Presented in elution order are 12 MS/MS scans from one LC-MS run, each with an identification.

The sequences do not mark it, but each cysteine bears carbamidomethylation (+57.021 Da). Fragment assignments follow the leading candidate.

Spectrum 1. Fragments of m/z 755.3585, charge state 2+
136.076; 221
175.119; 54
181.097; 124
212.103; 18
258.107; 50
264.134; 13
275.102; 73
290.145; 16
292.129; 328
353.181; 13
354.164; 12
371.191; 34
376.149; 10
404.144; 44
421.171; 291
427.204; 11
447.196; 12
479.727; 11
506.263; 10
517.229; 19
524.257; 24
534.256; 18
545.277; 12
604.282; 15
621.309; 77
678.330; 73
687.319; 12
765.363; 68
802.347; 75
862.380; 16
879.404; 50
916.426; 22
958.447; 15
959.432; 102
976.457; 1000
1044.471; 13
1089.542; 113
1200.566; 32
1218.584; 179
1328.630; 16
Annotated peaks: 175.119 is y1 +R, 290.145 is y2 +D, 427.204 is y3 +H, 524.257 is y4 +P, 621.309 is y5 +P, 678.330 is y6 +G, 765.363 is y7 +S, 879.404 is y8 +N, 976.457 is y9 +P, 1089.542 is y10 +L, 545.277 is y10++, 1218.584 is y11 +E, 292.129 is b2 +YQ, 421.171 is b3 +E, 534.256 is b4 +L, 604.282 is y5-NH3, 862.380 is y8-NH3, 958.447 is y9-H2O, 959.432 is y9-NH3, 479.727 is y9-H2O++, 1200.566 is y11-H2O, 1328.630 is y12-H2O, 275.102 is b2-NH3, 404.144 is b3-NH3, 517.229 is b4-NH3, 264.134 is a2, 506.263 is a4, 212.103 is internal-PN, 258.107 is internal-QE, 353.181 is internal-QEL-H2O, 371.191 is internal-QEL, 447.196 is internal-PPHD, 136.076 is immonium Y
ID: YQELPNSGPPHDR, probability 0.99
Chemical formula: C65H96N20O22
Residues whose order the peaks leave open: Y1-Q2

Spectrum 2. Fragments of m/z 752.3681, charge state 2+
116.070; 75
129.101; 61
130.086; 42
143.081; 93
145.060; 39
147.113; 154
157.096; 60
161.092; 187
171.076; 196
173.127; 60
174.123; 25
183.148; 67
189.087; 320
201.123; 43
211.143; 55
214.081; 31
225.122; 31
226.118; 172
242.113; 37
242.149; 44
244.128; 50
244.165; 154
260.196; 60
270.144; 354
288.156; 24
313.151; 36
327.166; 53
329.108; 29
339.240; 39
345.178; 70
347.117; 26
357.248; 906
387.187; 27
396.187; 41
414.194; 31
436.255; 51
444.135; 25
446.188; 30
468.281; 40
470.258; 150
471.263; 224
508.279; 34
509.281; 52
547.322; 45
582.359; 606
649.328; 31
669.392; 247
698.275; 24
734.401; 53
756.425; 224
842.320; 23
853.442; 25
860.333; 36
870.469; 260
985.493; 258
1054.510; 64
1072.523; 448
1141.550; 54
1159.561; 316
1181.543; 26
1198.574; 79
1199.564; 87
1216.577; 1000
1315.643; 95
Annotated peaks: 147.113 is y1 +K, 260.196 is y2 +L, 357.248 is y3 +P, 582.359 is y5 +PQ, 669.392 is y6 +S, 756.425 is y7 +S, 870.469 is y8 +N, 985.493 is y9 +D, 1072.523 is y10 +S, 1159.561 is y11 +S, 1216.577 is y12 +G, 1315.643 is y13 +V, 189.087 is b2 +ST, 288.156 is b3 +V, 345.178 is b4 +G, 129.101 is y1-H2O, 130.086 is y1-NH3, 339.240 is y3-H2O, 468.281 is y4-NH3, 853.442 is y8-NH3, 1054.510 is y10-H2O, 1141.550 is y11-H2O, 1198.574 is y12-H2O, 1199.564 is y12-NH3, 649.328 is y13-H2O++, 171.076 is b2-H2O, 270.144 is b3-H2O, 327.166 is b4-H2O, 414.194 is b5-H2O, 161.092 is a2, 145.060 is internal-GS, 157.096 is internal-VG, 173.127 is internal-TV-CO, 183.148 is internal-PL-CO, 201.123 is internal-TV, 211.143 is internal-PL, 226.118 is internal-PQ, 244.128 is internal-VGS, 313.151 is internal-SPQ, 347.117 is internal-GSSD, 436.255 is internal-PQPL
ID: STVGSSDNSSPQPLK, probability 0.99
Chemical formula: C61H102N18O26
Residues whose order the peaks leave open: S1-T2, P11-Q12

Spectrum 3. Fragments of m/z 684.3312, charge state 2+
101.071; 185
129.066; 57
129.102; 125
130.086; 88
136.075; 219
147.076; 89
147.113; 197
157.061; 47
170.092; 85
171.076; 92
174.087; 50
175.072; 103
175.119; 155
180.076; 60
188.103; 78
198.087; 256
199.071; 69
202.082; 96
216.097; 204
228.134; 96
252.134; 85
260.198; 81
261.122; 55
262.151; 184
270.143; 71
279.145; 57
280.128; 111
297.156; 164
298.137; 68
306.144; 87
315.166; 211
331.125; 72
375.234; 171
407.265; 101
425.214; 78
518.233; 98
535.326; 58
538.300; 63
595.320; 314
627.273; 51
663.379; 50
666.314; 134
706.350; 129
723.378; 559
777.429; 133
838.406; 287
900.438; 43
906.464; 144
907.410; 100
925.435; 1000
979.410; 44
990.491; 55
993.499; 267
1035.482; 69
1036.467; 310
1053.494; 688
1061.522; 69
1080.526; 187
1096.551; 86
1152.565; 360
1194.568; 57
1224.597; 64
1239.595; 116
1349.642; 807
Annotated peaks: 175.119 is y1 +R, 262.151 is y2 +S, 375.234 is y3 +I, 538.300 is y4 +Y, 595.320 is y5 +G, 723.378 is y6 +Q, 838.406 is y7 +D, 925.435 is y8 +S, 1053.494 is y9 +Q, 1152.565 is y10 +V, 1239.595 is y11 +S, 216.097 is b2 +QS, 315.166 is b3 +V, 706.350 is y6-NH3, 1035.482 is y9-H2O, 1036.467 is y9-NH3, 198.087 is b2-H2O, 199.071 is b2-NH3, 297.156 is b3-H2O, 298.137 is b3-NH3, 425.214 is b4-H2O, 627.273 is b6-H2O, 101.071 is a1, 188.103 is a2, 228.134 is internal-VQ, 331.125 is internal-QSD, 136.075 is immonium Y
ID: QSVQSDQGYISR, probability 0.99
Chemical formula: C56H90N18O22
Residues whose order the peaks leave open: none
Looks chimeric with: SSNSSENQQFLK/2 at m/z 684.83, with 147.113 is y1, 175.072 is b2, 260.198 is y2, 407.265 is y3, 535.326 is y4, 663.379 is y5, 777.429 is y6, 906.464 is y7, 993.499 is y8, 1080.526 is y9, 1194.568 is y10

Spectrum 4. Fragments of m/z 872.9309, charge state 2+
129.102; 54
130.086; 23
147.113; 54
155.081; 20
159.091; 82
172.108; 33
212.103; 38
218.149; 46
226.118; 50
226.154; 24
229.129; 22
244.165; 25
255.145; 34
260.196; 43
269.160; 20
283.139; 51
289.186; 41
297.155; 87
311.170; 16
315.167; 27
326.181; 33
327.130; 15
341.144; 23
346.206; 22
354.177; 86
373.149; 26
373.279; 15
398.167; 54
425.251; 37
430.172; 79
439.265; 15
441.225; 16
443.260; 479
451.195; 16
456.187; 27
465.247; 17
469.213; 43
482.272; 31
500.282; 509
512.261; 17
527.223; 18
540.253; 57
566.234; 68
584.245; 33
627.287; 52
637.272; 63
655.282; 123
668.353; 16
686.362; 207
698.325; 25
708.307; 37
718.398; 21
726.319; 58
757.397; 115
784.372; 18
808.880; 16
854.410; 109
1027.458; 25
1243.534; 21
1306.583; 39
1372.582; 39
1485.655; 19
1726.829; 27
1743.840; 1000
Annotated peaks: 147.113 is y1 +K, 260.196 is y2 +L, 373.279 is y3 +L, 718.398 is y6 +SEE, 1306.583 is y11, 808.880 is y14++ +PNV, 226.154 is b2 +KP, 439.265 is b4 +NV, 784.372 is b7 +GCQ, 1027.458 is b9 +QD, 1243.534 is b11 +SE, 1372.582 is b12 +E, 1485.655 is b13 +L, 129.102 is y1-H2O, 130.086 is y1-NH3
ID: KPNVGCQQDSEELLK, probability 0.90
Chemical formula: C72H121N21O27S
Residues whose order the peaks leave open: N3-V4, G5-Q7, Q8-D9, S10-E11

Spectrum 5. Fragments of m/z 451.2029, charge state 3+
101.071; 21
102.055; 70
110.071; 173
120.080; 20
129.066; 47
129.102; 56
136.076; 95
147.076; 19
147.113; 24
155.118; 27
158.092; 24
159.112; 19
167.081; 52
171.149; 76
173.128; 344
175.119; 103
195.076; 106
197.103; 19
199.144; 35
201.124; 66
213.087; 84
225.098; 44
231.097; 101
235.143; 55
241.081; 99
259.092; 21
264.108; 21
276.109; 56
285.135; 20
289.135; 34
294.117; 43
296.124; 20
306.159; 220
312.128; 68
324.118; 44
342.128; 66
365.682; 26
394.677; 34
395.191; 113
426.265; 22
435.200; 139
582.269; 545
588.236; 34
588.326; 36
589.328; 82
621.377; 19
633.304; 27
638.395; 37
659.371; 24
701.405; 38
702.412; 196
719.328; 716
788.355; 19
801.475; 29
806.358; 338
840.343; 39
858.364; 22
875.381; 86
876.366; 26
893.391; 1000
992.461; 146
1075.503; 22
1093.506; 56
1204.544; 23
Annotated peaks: 175.119 is y1 +R, 306.159 is y2 +M, 435.200 is y3 +E, 582.269 is y4 +F, 719.328 is y5 +H, 806.358 is y6 +S, 893.391 is y7 +S, 992.461 is y8 +V, 1093.506 is y9 +T, 259.092 is b2 +EE, 158.092 is y1-NH3, 289.135 is y2-NH3, 788.355 is y6-H2O, 394.677 is y6-H2O++, 875.381 is y7-H2O, 876.366 is y7-NH3, 1075.503 is y9-H2O, 1204.544 is y10-H2O, 241.081 is b2-H2O, 342.128 is b3-H2O, 102.055 is a1, 231.097 is a2, 173.128 is internal-TV-CO, 197.103 is internal-SH-CO, 201.124 is internal-TV, 225.098 is internal-SH, 285.135 is internal-HF, 294.117 is internal-SSH-H2O, 312.128 is internal-SSH, 110.071 is immonium H, 120.080 is immonium F
ID: EETVSSHFEMR, probability 0.99
Chemical formula: C56H86N16O21S
Residues whose order the peaks leave open: none

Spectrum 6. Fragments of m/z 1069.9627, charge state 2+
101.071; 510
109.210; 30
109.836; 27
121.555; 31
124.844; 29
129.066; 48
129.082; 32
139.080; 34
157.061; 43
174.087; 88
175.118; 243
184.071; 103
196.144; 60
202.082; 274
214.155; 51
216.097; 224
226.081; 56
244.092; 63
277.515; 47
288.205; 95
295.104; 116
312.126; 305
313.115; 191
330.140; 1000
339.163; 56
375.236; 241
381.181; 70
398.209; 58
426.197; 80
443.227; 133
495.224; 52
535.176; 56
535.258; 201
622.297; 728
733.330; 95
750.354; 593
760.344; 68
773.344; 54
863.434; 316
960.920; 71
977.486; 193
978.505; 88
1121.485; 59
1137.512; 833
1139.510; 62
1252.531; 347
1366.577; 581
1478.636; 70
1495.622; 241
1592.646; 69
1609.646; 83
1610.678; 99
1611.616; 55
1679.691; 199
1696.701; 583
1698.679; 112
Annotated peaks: 175.118 is y1 +R, 288.205 is y2 +L, 375.236 is y3 +S, 535.258 is y4 +C, 622.297 is y5 +S, 750.354 is y6 +Q, 863.434 is y7 +L, 977.486 is y8 +N, 1137.512 is y9 +C, 1252.531 is y10 +D, 1366.577 is y11 +N, 1495.622 is y12 +E, 1609.646 is y13 +N, 1696.701 is y14 +S, 202.082 is b2 +NS, 330.140 is b3 +Q, 443.227 is b4 +I, 773.344 is b7 +SNE, 733.330 is y6-NH3, 1592.646 is y13-NH3, 1679.691 is y14-NH3, 960.920 is y16-NH3++, 184.071 is b2-H2O, 312.126 is b3-H2O, 313.115 is b3-NH3, 426.197 is b4-NH3, 174.087 is a2, 216.097 is internal-SQ, 226.081 is internal-NE-H2O, 244.092 is internal-NE, 101.071 is immonium Q
ID: NSQISNENDCNLQSCSLR, probability 0.99
Chemical formula: C81H135N29O35S2
Residues whose order the peaks leave open: N1-S2

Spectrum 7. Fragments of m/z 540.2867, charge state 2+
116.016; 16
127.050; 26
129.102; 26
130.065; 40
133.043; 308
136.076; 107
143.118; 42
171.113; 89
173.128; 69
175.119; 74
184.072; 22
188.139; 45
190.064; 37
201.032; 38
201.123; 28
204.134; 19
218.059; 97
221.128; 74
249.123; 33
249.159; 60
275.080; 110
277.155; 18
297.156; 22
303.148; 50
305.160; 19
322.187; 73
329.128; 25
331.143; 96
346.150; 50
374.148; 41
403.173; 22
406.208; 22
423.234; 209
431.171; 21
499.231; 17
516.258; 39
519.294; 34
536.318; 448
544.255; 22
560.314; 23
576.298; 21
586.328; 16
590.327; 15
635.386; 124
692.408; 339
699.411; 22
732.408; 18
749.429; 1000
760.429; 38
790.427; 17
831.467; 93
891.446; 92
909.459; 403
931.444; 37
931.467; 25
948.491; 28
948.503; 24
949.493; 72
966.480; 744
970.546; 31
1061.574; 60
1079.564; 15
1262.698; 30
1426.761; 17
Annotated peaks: 175.119 is y1 +R, 322.187 is y2 +F, 423.234 is y3 +T, 536.318 is y4 +L, 635.386 is y5 +V, 692.408 is y6 +G, 749.429 is y7 +G, 909.459 is y8 +C, 966.480 is y9 +G, 171.113 is b2 +LG, 331.143 is b3 +C, 544.255 is b6 +GGV, 305.160 is y2-NH3, 406.208 is y3-NH3, 519.294 is y4-NH3, 732.408 is y7-NH3, 891.446 is y8-H2O, 143.118 is a2, 303.148 is a3, 516.258 is a6, 1079.564 is prec, 190.064 is internal-GC-CO, 218.059 is internal-GC, 221.128 is internal-TF-CO, 249.123 is internal-TF, 275.080 is internal-GCG, 374.148 is internal-CGGV, 133.043 is immonium C(cam)
ID: LGCGGVLTFR, probability 0.99
Chemical formula: C47H78N14O13S
Residues whose order the peaks leave open: none

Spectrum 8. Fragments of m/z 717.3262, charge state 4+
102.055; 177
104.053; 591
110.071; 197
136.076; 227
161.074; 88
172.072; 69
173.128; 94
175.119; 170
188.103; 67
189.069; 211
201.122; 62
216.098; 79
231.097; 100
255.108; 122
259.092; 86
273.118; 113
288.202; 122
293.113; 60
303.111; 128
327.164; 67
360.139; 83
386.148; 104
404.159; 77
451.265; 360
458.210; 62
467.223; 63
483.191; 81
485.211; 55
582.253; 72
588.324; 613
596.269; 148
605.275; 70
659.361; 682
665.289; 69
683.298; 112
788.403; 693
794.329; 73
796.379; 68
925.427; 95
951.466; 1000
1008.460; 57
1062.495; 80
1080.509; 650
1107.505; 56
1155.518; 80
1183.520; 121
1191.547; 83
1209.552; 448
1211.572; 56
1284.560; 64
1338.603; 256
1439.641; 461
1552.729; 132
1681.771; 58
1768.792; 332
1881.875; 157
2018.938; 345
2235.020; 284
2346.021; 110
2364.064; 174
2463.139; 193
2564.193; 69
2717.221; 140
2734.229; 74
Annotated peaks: 175.119 is y1 +R, 288.202 is y2 +I, 451.265 is y3 +Y, 588.324 is y4 +H, 659.361 is y5 +A, 788.403 is y6 +E, 951.466 is y7 +Y, 1080.509 is y8 +E, 1209.552 is y9 +E, 605.275 is y9++, 1338.603 is y10 +E, 1439.641 is y11 +T, 1552.729 is y12 +L, 1681.771 is y13 +E, 1768.792 is y14 +S, 1881.875 is y15 +L, 2018.938 is y16 +H, 2235.020 is y18 +SE, 2364.064 is y19 +E, 2463.139 is y20 +V, 2564.193 is y21 +T, 189.069 is b2 +MG, 303.111 is b3 +N, 404.159 is b4 +T, 1062.495 is y8-H2O, 1191.547 is y9-H2O, 596.269 is y9-H2O++, 2717.221 is y23-H2O, 386.148 is b4-H2O, 161.074 is a2, 172.072 is internal-GN, 173.128 is internal-TV-CO, 188.103 is internal-NT-CO, 201.122 is internal-TV, 216.098 is internal-NT, 231.097 is internal-TE, 255.108 is internal-GNT-H2O, 259.092 is internal-EE, 273.118 is internal-GNT, 293.113 is internal-EY, 360.139 is internal-TEE, 467.223 is internal-SEHL, 102.055 is immonium E, 104.053 is immonium M, 110.071 is immonium H, 136.076 is immonium Y
ID: MGNTVESEHLSELTEEEYEAHYIR, probability 0.99
Chemical formula: C122H184N32O46S
Residues whose order the peaks leave open: M1-G2, S7-E8

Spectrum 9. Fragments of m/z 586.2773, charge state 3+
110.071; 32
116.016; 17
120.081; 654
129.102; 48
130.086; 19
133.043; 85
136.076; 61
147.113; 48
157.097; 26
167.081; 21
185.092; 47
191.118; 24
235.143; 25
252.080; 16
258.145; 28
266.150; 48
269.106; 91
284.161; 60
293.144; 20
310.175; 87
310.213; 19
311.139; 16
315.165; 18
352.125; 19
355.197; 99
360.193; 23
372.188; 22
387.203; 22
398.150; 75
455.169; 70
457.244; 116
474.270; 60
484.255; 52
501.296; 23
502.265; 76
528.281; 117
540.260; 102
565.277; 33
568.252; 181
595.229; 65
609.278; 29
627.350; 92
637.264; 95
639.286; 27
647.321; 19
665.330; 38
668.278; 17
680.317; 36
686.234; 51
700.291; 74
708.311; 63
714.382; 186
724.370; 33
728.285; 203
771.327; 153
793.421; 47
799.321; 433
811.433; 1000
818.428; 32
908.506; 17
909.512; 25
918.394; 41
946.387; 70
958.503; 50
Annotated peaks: 147.113 is y1 +K, 310.175 is y2 +Y, 457.244 is y3 +F, 528.281 is y4 +A, 627.350 is y5 +V, 714.382 is y6 +S, 811.433 is y7 +P, 958.503 is y8 +F, 269.106 is b2 +MH, 398.150 is b3 +E, 455.169 is b4 +G, 568.252 is b5 +I, 728.285 is b6 +C, 799.321 is b7 +A, 946.387 is b8 +F, 129.102 is y1-H2O, 130.086 is y1-NH3, 793.421 is y7-H2O, 540.260 is a5, 700.291 is a6, 771.327 is a7, 918.394 is a8, 157.097 is internal-PS-CO, 167.081 is internal-PS-H2O, 185.092 is internal-PS, 258.145 is internal-SVA, 266.150 is internal-PSV-H2O, 284.161 is internal-PSV, 311.139 is internal-FY, 355.197 is internal-PSVA, 502.265 is internal-PSVAF, 665.330 is internal-PSVAFY, 110.071 is immonium H, 120.081 is immonium F, 133.043 is immonium C(cam), 136.076 is immonium Y
ID: MHEGICAFPSVAFYK, probability 0.99
Chemical formula: C81H117N19O21S2
Residues whose order the peaks leave open: M1-H2

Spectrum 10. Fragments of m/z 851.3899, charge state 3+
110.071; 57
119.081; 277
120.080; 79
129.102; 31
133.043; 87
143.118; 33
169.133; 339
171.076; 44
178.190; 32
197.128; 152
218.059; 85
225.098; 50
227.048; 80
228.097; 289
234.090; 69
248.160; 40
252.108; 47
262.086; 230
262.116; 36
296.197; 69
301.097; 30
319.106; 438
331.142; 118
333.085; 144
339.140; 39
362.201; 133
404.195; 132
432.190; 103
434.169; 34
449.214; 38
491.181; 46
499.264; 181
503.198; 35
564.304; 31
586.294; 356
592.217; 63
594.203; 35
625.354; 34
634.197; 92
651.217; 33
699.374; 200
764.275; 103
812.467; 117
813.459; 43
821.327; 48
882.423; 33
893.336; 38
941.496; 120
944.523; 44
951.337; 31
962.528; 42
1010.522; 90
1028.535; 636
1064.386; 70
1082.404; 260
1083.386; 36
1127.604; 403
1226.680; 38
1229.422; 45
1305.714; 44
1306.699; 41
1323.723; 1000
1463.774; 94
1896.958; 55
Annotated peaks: 248.160 is y2 +TK, 362.201 is y3 +N, 499.264 is y4 +H, 586.294 is y5 +S, 699.374 is y6 +L, 812.467 is y7 +L, 941.496 is y8 +E, 1028.535 is y9 +S, 1127.604 is y10 +V, 564.304 is y10++, 1226.680 is y11 +V, 1323.723 is y12 +P, 262.086 is b2 +TC, 319.106 is b3 +G, 432.190 is b4 +L, 592.217 is b5 +C, 764.275 is b7 +GD, 1082.404 is b10 +FNG, 1229.422 is b11 +M[+15.9949], 129.102 is y1-H2O, 1010.522 is y9-H2O, 1305.714 is y12-H2O, 1306.699 is y12-NH3, 1463.774 is y14-CH4SO, 301.097 is b3-H2O, 893.336 is b8-H2O, 1064.386 is b10-H2O, 234.090 is a2, 404.195 is a4, 169.133 is internal-PV-CO, 197.128 is internal-PV, 218.059 is internal-CG, 225.098 is internal-SH, 252.108 is internal-HN, 262.116 is internal-FN, 296.197 is internal-PVV, 331.142 is internal-CGL, 333.085 is internal-CGD, 339.140 is internal-SHN, 434.169 is internal-GDFN, 625.354 is internal-PVVSEL, 110.071 is immonium H, 120.080 is immonium F, 133.043 is immonium C(cam)
ID: TCGLCGDFNGM[+15.9949]PVVSELLSHNTK, probability 0.99
Chemical formula: C106H170N30O37S3
Residues whose order the peaks leave open: T1-C2, G6-D7, F8-G10, T22-K23

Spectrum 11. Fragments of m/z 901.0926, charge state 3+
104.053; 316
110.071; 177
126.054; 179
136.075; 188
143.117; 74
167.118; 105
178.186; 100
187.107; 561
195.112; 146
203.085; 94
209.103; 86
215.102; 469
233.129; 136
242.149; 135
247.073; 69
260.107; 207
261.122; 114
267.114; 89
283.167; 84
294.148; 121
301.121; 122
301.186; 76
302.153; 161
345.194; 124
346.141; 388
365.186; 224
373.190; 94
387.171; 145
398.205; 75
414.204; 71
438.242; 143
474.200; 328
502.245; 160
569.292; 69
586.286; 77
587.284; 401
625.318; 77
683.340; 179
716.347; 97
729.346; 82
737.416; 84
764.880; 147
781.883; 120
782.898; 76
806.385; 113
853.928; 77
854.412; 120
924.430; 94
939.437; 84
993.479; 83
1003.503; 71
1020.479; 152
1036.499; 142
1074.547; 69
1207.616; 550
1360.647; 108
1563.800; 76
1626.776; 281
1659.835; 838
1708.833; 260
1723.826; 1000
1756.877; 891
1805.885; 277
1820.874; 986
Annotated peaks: 294.148 is y2 +M[+15.9949]K, 365.186 is y3 +A, 502.245 is y4 +H, 1626.776 is y13, 1723.826 is y14 +P, 1820.874 is y15 +P, 215.102 is b2 +DV, 346.141 is b3 +M, 474.200 is b5 +AG, 587.284 is b6 +L, 301.186 is y3-CH4SO, 1003.503 is y8-CH4SO, 1074.547 is y9-CH4SO, 1659.835 is y14-CH4SO, 1756.877 is y15-CH4SO, 187.107 is a2, 167.118 is internal-PP-CO, 195.112 is internal-PP, 203.085 is internal-MA, 209.103 is internal-AH, 233.129 is internal-YP-CO, 242.149 is internal-AGL, 260.107 is internal-MAG, 261.122 is internal-YP, 302.153 is internal-VMA, 373.190 is internal-MAGL, 586.286 is internal-PPLYD, 683.340 is internal-PPPLYD, 104.053 is immonium M, 110.071 is immonium H, 136.075 is immonium Y
ID: DVMAGLMYPPPLYDAHELWHAM[+15.9949]K, probability 0.90
Chemical formula: C124H181N29O33S3
Residues whose order the peaks leave open: D1-V2, A4-G5, M7-Y8, P11-W19, M22-K23

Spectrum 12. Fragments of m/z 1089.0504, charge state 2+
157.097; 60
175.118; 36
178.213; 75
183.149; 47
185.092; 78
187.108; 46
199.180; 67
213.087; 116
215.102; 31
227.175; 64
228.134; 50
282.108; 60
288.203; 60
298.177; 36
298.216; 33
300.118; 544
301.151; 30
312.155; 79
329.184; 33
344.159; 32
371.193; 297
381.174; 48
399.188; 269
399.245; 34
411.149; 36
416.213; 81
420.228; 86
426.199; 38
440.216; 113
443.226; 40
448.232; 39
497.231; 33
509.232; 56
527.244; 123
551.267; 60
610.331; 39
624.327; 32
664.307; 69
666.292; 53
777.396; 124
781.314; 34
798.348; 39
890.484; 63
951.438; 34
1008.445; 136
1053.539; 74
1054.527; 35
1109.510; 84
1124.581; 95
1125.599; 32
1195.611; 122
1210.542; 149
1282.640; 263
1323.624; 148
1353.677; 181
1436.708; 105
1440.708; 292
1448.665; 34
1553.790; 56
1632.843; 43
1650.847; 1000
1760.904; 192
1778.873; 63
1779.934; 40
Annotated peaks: 175.118 is y1 +R, 448.232 is y3 +IC, 664.307 is y5 +SE, 777.396 is y6 +L, 1124.581 is y9 +AYI, 1195.611 is y10 +A, 1282.640 is y11 +S, 1353.677 is y12 +A, 1440.708 is y13 +S, 1553.790 is y14 +I, 1650.847 is y15 +P, 185.092 is b2 +SP, 300.118 is b3 +D, 399.188 is b4 +V, 527.244 is b5 +Q, 1632.843 is y15-H2O, 1760.904 is y16-H2O, 282.108 is b3-H2O, 381.174 is b4-H2O, 509.232 is b5-H2O, 157.097 is a2, 371.193 is a4, 187.108 is internal-DV-CO, 199.180 is internal-IL-CO, 213.087 is internal-PD, 215.102 is internal-DV, 227.175 is internal-IL, 228.134 is internal-VQ, 298.177 is internal-PIS, 301.151 is internal-ASAA, 312.155 is internal-PDV, 440.216 is internal-PDVQ
ID: SPDVQPISASAAYILSEICR, probability 0.99
Chemical formula: C94H153N25O32S
Residues whose order the peaks leave open: S1-P2, A12-I14, S16-E17, I18-C19

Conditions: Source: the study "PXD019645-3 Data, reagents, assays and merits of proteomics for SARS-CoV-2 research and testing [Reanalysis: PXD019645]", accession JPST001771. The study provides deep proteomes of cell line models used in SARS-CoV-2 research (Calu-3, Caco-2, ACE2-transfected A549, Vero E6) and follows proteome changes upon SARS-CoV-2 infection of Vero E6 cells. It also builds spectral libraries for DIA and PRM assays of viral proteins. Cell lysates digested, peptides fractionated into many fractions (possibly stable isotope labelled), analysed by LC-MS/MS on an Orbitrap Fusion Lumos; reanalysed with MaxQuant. Proteins were proteolysed with trypsin. Acquired on Orbitrap Fusion Lumos.